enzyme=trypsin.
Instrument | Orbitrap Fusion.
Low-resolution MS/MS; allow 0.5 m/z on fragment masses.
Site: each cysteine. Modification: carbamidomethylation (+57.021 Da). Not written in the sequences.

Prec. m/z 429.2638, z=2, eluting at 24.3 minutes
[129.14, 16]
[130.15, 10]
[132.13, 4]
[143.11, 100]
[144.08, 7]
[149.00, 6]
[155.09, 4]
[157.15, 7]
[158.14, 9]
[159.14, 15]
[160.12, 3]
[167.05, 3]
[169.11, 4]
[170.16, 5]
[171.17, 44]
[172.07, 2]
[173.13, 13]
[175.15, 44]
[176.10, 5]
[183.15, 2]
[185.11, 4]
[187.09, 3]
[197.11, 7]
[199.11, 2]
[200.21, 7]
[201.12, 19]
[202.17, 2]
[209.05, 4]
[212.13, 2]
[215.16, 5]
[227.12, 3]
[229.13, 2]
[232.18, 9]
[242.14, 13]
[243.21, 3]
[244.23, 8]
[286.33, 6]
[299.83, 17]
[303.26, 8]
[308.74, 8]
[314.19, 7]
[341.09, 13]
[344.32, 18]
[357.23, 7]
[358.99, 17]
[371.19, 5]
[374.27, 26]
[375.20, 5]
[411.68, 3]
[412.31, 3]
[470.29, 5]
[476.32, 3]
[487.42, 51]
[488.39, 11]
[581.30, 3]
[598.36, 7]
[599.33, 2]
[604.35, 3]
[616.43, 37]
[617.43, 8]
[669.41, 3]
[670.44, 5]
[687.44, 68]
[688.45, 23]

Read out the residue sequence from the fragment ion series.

The precursor, m/z 429.2638 with charge state 2+, has neutral mass 856.513 Da.

Reading the y ions from the C-terminus, with water plus a proton (19.018) as the start:
y1 175.15: +156.13 = R
y2 303.26: +128.11 = K/Q
y3 374.27: +71.01 = A
y4 487.42: +113.15 = L/I
y5 616.43: +129.01 = E
y6 687.44: +71.01 = A
Spacing between the final y ion and MH+: 170.08 = perhaps A + V, or G + L/I (order unknown)

b series, read from the N-terminus, starting from a proton (1.007):
b2 171.17: +170.16 = perhaps A + V, or G + L/I (order unknown)
b3 242.14: +70.97 = A
b4 371.19: +129.05 = E

The steps fix [170.16]AELA(K/Q)R, where a mass stands for residues that they leave open. Each L may be isoleucine.

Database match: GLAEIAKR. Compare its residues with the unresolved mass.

170.16 = GL (calculated 170.106)
Total: 856.513 Da calculated, 856.513 Da from the precursor.

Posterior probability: 99%
Peak identities:
143.11,a2
157.15,y1-H2O
158.14,y1-NH3
171.17,b2
175.15,y1
242.14,b3
299.83,y5-H2O++
303.26,y2
344.32,y6++
357.23,y3-NH3
371.19,b4
374.27,y3
375.20,y3 M+1
487.42,y4
488.39,y4 M+1
598.36,y5-H2O
616.43,y5
617.43,y5 M+1
669.41,y6-H2O
670.44,y6-NH3
687.44,y6
688.45,y6 M+1